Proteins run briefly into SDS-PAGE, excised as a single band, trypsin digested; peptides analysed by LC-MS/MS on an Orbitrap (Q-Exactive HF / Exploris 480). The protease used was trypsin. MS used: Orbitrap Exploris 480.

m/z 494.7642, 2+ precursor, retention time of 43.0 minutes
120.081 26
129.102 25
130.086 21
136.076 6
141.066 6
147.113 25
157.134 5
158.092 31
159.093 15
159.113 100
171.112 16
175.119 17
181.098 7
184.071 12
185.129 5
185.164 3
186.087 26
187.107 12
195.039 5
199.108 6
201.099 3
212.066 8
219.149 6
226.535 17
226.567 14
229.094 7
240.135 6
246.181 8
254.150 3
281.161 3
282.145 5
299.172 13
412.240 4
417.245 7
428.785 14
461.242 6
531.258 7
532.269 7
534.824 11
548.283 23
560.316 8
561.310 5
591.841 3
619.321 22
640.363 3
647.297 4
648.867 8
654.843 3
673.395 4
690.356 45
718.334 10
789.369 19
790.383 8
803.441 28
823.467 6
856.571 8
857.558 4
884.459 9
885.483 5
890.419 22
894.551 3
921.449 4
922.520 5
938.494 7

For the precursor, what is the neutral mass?
Subtract 1.00728 from the m/z and multiply the result by 2: 987.514 Da.

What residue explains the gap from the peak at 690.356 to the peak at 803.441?
Subtraction gives 113.085, which matches the residue mass of leucine or isoleucine (L/I) (113.084).

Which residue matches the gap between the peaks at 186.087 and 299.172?
Gap 113.085: leucine or isoleucine (L/I), residue mass 113.084.

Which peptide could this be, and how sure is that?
{"NALAAPFER": "very high"}

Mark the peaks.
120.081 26 immonium F
129.102 25 ?
130.086 21 ?
136.076 6 ?
141.066 6 ?
147.113 25 ?
157.134 5 ?
158.092 31 a2+
159.093 15 ?
159.113 100 ?
171.112 16 ?
175.119 17 y1+
181.098 7 ?
184.071 12 ?
185.129 5 ?
185.164 3 ?
186.087 26 b2+
187.107 12 ?
195.039 5 ?
199.108 6 ?
201.099 3 ?
212.066 8 ?
219.149 6 ?
226.535 17 ?
226.567 14 ?
229.094 7 ?
240.135 6 AAP internal
246.181 8 ?
254.150 3 ?
281.161 3 b3-H2O+
282.145 5 b3-NH3+
299.172 13 b3+
412.240 4 ?
417.245 7 ?
428.785 14 ?
461.242 6 ?
531.258 7 y4-NH3+
532.269 7 ?
534.824 11 ?
548.283 23 y4+
560.316 8 ?
561.310 5 ?
591.841 3 ?
619.321 22 y5+
640.363 3 ?
647.297 4 ?
648.867 8 ?
654.843 3 ?
673.395 4 ?
690.356 45 y6+
718.334 10 ?
789.369 19 ?
790.383 8 ?
803.441 28 y7+
823.467 6 ?
856.571 8 ?
857.558 4 ?
884.459 9 ?
885.483 5 ?
890.419 22 ?
894.551 3 ?
921.449 4 ?
922.520 5 ?
938.494 7 ?

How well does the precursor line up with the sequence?
Against the calculated m/z of 494.7642, the error is +0.1 ppm.

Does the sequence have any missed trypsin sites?
No site was missed.

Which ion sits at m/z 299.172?
That's b3+ at m/z 299.172, in other words the first 3 residues (NAL), charge 1+.